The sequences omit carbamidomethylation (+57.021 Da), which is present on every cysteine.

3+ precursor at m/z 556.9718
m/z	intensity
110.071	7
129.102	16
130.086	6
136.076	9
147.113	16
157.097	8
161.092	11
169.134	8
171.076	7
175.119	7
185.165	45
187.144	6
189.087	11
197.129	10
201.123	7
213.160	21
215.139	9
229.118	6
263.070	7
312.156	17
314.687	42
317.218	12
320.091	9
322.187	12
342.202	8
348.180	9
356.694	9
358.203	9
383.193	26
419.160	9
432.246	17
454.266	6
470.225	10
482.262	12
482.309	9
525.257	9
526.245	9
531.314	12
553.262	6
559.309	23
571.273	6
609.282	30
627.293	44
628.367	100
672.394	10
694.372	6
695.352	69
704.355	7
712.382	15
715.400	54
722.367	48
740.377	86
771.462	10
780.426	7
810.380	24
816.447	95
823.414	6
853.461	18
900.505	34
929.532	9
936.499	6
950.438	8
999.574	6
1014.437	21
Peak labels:
- 147.113: y1 +K
- 317.218: y3 +AV
- 432.246: y4 +D
- 531.314: y5 +V
- 628.367: y6 +P
- 314.687: y6^2
- 715.400: y7 +S
- 358.203: y7^2
- 816.447: y8 +T
- 929.532: y9 +I
- 201.123: b2 +LS
- 526.245: b5 +HGM
- 627.293: b6 +T
- 740.377: b7 +L
- 853.461: b8 +I
- 129.102: y1-H2O
- 130.086: y1-NH3
- 609.282: b6-H2O
- 722.367: b7-H2O
- 936.499: b9-H2O
- 712.382: a7
- 161.092: int(TS-CO)
- 169.134: int(PV-CO)
- 171.076: int(TS-H2O)
- 187.144: int(TL-CO)
- 189.087: int(TS)
- 197.129: int(PV)
- 215.139: int(TL)
- 312.156: int(PVD)
- 383.193: int(PVDA)
- 482.262: int(PVDAV)
- 110.071: H immonium
First choice: LSHGMTLITSPVDAVK
Conf.: almost certain, 99%
Chemical formula: C73H125N19O23S
Theoretical neutral mass: 1667.8916 Da
Cleavages seen: 11 of 15
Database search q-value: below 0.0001
Organism: Sulfurospirillum multivorans
Observed mass: 1667.894 Da

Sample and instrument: The study's record names Sulfurospirillum multivorans and Sulfurospirillum cavolei NBRC 109482. The sample: material: cells; extract: crude extract, short SDS gel cleanup. Enzyme used for proteolysis: trypsin. Spectra were acquired by HCD fragmentation; the instrument was Orbitrap Fusion.